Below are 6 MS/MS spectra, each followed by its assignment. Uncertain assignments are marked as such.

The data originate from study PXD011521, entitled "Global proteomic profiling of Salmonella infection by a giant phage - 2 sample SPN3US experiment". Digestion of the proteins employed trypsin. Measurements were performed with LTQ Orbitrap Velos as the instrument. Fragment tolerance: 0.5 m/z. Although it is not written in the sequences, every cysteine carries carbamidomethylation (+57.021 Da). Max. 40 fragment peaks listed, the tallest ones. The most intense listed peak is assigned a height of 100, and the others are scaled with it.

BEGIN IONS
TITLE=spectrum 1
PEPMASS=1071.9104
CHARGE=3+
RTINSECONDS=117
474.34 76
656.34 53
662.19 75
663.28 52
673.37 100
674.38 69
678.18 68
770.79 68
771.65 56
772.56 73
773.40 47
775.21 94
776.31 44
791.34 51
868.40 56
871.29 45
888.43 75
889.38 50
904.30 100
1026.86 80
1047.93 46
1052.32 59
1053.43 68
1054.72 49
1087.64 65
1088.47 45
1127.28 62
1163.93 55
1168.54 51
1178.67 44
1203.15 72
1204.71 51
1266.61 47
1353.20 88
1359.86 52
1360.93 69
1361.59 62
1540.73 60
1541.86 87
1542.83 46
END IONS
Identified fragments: no ion series assigned
Peptide matches: no peptide assigned

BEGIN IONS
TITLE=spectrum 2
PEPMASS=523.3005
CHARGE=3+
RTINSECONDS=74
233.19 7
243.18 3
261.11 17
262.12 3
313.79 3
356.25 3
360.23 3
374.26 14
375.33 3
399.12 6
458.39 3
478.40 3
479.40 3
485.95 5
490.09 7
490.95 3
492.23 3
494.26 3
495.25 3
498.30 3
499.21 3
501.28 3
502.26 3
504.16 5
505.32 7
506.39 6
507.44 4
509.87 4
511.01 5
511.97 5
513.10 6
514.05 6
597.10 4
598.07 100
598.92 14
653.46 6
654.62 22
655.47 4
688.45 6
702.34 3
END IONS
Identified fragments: no ion series assigned
Peptide matches: no peptide assigned

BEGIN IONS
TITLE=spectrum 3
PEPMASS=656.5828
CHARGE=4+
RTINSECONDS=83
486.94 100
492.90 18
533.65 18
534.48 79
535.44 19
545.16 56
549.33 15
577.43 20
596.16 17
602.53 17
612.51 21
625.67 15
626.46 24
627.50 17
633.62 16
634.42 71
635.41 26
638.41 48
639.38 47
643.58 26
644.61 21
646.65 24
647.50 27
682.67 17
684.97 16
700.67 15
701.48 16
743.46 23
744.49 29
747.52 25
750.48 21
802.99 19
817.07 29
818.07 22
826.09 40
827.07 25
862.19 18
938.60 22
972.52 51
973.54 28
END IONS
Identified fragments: no ion series assigned
Peptide matches: none found

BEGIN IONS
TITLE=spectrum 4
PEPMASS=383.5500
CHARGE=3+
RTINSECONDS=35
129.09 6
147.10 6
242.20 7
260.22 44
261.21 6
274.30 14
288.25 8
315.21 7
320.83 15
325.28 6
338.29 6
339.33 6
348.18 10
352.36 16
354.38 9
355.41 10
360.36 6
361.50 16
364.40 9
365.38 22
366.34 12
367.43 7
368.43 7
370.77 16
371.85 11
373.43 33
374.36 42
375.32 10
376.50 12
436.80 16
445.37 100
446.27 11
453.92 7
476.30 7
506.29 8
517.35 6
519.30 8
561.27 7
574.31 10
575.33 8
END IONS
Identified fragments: 129.09 [y_1-H2O], 147.10 [y_1], 242.20 [y_2-H2O], 260.22 [y_2], 348.18 [b_3], 352.36 [b_6++], 445.37 [b_8++], 446.27 [y_4], 476.30 [b_4], 574.31 [y_5]
Peptide matches:
  PLHQVQADLK (90%)
Mass error: -5.9 ppm | Order not fixed by the main ion series: P1-H3, A7-D8

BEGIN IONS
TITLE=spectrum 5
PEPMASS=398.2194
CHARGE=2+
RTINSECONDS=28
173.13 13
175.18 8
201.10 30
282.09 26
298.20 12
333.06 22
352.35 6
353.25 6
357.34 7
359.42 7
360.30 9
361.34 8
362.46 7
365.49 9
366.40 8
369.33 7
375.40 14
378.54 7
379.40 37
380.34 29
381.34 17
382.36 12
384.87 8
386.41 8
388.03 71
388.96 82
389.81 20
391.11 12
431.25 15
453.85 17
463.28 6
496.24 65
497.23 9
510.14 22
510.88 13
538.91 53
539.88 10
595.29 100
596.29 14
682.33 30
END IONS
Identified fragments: 173.13 [a_2], 175.18 [y_1], 201.10 [b_2], 282.09 [b_3-H2O], 298.20 [y_5++], 333.06 [y_3], 388.96 [precursor-H2O++], 463.28 [b_4], 496.24 [y_4], 497.23 [y_4 iso1], 595.29 [y_5], 596.29 [y_5 iso1], 682.33 [y_6]
Peptide matches:
  ISVYSAR (90%)
Mass error: -5.5 ppm | Order not fixed by the main ion series: S5-A6

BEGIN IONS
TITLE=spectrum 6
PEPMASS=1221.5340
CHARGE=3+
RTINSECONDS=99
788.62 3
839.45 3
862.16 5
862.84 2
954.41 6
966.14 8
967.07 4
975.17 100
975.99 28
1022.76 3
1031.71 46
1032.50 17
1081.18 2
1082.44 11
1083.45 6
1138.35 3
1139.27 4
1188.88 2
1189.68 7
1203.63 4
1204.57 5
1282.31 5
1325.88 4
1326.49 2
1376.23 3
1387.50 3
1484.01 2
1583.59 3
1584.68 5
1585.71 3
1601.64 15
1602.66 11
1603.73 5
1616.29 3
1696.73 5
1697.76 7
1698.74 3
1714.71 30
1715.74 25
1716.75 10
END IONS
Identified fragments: 839.45 [y_6], 954.41 [y_7], 975.17 [y_17++], 1031.71 [y_18++], 1081.18 [y_19++], 1082.44 [y_9], 1325.88 [y_23++], 1376.23 [y_24++], 1387.50 [b_12], 1583.59 [b_14-H2O], 1584.68 [b_14-NH3], 1585.71 [b_14-NH3 iso1], 1601.64 [b_14], 1602.66 [b_14 iso1], 1696.73 [b_15-H2O], 1697.76 [b_15-NH3], 1698.74 [b_15-NH3 iso1], 1714.71 [b_15], 1715.74 [b_15 iso1]
Peptide matches:
  NYGVTYDVTSWTDVLPEFGGDTYGADNFM(ox)QQR (90%)
Mass error: -3.9 ppm | Order not fixed by the main ion series: N1-V8, S10-T12, P16-Y23, G24-A25, N27-R32